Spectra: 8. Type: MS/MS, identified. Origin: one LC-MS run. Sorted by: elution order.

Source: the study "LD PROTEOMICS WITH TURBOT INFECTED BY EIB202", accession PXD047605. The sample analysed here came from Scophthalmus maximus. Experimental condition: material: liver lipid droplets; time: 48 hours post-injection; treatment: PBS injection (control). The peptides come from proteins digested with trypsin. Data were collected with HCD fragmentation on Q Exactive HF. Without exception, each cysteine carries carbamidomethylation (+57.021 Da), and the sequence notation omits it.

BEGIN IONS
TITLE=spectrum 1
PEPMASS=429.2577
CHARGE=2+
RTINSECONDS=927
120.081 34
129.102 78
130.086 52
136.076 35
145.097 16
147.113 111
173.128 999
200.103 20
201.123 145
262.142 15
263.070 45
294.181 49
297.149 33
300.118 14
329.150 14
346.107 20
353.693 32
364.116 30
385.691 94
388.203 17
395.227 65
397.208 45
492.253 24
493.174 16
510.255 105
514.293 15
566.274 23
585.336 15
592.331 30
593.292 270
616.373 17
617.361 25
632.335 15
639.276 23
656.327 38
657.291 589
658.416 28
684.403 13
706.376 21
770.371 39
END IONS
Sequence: AQALLVDK
Certainty: fairly confident
Precursor error: -1.1 ppm
Explained peaks: 129.102 y1-H2O; 130.086 y1-NH3; 147.113 y1; 200.103 b2; 262.142 y2; 658.416 y6

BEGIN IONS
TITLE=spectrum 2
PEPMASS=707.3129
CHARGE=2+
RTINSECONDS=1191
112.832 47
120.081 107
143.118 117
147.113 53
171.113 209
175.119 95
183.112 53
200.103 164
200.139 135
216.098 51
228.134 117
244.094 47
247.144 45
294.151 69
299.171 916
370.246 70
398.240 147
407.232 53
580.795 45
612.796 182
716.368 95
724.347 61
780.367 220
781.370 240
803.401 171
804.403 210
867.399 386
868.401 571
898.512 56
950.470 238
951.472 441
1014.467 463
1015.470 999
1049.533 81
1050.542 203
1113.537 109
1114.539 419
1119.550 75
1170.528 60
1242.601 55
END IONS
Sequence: NECENNFVLM(+15.99)K
Certainty: fairly confident
Precursor error: +3.4 ppm
Explained peaks: 120.081 immonium F; 147.113 y1; 216.098 a2; 244.094 b2; 294.151 y2; 407.232 y3; 1170.528 y9
Looks chimeric with: VAQVFSGSNM(+15.99)SIR (2+), giving 171.113 b2; 175.119 y1; 299.171 b3; 398.240 b4; 780.367 y7; 867.399 y8; 1014.467 y9; 1113.537 y10

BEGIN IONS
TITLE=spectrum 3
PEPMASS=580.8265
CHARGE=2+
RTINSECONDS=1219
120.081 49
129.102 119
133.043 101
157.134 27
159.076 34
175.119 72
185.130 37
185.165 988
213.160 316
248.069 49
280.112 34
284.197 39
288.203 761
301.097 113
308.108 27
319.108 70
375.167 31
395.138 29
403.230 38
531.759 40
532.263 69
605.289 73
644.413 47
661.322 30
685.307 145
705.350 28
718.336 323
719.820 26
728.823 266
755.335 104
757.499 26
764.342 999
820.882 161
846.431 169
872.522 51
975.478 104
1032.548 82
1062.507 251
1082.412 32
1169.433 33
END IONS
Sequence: KCDIIVISGR
Certainty: fairly confident
Precursor error: +0.1 ppm
Explained peaks: 133.043 immonium C(cam); 175.119 y1; 644.413 y6; 757.499 y7; 872.522 y8; 1032.548 y9
Looks chimeric with: VIASCFSEKGEEDLR (3+), giving 213.160 b2; 284.197 b3; 288.203 y2; 403.230 y3; 661.322 y5; 718.336 y6; 846.431 y7; 975.478 y8; 1062.507 y9

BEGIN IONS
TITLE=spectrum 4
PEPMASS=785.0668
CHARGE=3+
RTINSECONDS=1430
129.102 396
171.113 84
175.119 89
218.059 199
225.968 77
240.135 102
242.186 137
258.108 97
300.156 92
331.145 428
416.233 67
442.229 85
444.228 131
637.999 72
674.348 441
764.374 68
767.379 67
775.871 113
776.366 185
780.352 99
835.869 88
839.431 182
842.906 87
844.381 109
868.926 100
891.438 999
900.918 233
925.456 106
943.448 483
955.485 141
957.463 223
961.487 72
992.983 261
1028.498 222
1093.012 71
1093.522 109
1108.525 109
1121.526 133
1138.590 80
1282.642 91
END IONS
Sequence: GCLLKPPLGSDSGKPGDPATTER
Certainty: fairly confident
Precursor error: +1.8 ppm
Explained peaks: 171.113 internal LG; 175.119 y1; 218.059 b2; 242.186 internal LK; 331.145 b3; 416.233 a4; 444.228 b4; 674.348 y6; 842.906 y17++; 891.438 y18++; 943.448 y9; 955.485 y19++; 1138.590 b11; 1282.642 b13

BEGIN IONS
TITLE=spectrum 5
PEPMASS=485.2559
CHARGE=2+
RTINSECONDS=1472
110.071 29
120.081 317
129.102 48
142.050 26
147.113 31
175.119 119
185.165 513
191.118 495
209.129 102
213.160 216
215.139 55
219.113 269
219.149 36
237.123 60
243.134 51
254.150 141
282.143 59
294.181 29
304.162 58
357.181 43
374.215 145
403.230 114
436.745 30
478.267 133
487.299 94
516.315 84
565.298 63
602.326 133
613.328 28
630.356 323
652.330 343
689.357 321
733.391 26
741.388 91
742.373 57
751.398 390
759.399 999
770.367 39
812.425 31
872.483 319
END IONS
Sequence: AFVSSPSFK
Certainty: confident
Precursor error: +0.5 ppm
Explained peaks: 120.081 immonium F; 129.102 y1-H2O; 147.113 y1; 191.118 a2; 219.113 b2; 294.181 y2; 478.267 y4; 565.298 y5; 652.330 y6; 733.391 y7-H2O; 751.398 y7

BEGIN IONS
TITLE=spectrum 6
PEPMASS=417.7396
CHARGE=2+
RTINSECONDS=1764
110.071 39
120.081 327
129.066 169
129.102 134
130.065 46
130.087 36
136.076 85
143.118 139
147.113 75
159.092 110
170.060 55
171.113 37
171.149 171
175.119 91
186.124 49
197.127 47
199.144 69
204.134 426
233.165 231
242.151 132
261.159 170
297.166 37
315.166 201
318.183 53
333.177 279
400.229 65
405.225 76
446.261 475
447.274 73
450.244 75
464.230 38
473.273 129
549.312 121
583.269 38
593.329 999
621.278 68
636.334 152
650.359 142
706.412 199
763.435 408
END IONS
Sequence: AGLFLEGK
Certainty: confident
Precursor error: -0.1 ppm
Explained peaks: 120.081 immonium F; 129.066 b2; 129.102 y1-H2O; 130.087 y1-NH3; 143.118 internal GL-CO; 147.113 y1; 171.113 internal GL; 186.124 y2-H2O; 204.134 y2; 233.165 internal LF-CO; 242.151 b3; 261.159 internal LF; 297.166 y5++; 315.166 y3-H2O; 318.183 internal GLF; 333.177 y3; 446.261 y4; 593.329 y5; 706.412 y6; 763.435 y7

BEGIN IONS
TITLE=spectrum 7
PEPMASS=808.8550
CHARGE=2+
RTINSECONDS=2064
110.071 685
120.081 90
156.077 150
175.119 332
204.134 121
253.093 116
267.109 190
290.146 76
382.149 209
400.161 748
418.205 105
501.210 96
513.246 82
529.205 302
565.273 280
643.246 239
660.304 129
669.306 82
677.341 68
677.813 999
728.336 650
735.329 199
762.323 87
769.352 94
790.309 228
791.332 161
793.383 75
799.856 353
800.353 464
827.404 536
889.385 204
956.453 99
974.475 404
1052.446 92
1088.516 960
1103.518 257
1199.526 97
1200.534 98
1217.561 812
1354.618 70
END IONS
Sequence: FDHENFVYFQDR
Certainty: fairly confident
Precursor error: -6.2 ppm
Explained peaks: 110.071 immonium H; 120.081 immonium F; 175.119 y1; 253.093 internal DH; 267.109 internal HE; 290.146 y2; 382.149 b3-H2O; 400.161 b3; 418.205 y3; 501.210 a4; 529.205 b4; 565.273 y4; 643.246 b5; 669.306 y10-NH3++; 677.813 y10++; 728.336 y5; 735.329 y11++; 762.323 a6; 790.309 b6; 799.856 p-H2O++; 800.353 p-NH3++; 827.404 y6; 889.385 b7; 974.475 y7; 1052.446 b8; 1088.516 y8; 1199.526 b9; 1200.534 y9-NH3; 1217.561 y9; 1354.618 y10

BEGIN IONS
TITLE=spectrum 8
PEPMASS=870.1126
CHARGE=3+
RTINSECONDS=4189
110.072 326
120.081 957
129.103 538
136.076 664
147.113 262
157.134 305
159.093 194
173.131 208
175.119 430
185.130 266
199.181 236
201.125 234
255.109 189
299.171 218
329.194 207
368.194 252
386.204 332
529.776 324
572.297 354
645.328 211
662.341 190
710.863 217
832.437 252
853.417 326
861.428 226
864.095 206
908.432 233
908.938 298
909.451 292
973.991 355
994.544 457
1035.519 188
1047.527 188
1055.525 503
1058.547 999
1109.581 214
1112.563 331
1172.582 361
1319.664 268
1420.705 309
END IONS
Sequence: LANSLYLQEGVTFNPEFLHLM(+15.99)R
Certainty: confident
Precursor error: +0.2 ppm
Explained peaks: 110.072 immonium H; 120.081 immonium F; 136.076 immonium Y; 157.134 a2; 175.119 y1; 185.130 b2; 201.125 internal SL; 299.171 b3; 368.194 b4-H2O; 386.204 b4; 529.776 y8++; 572.297 y4; 645.328 b6-NH3; 662.341 b6; 710.863 y11++; 832.437 y6; 853.417 y14++; 864.095 p-H2O+++; 908.432 y15-H2O++; 908.938 y15-NH3++; 973.991 y16++; 994.544 y8-CH4SO; 1055.525 y17++; 1058.547 y8; 1172.582 y9; 1319.664 y10; 1420.705 y11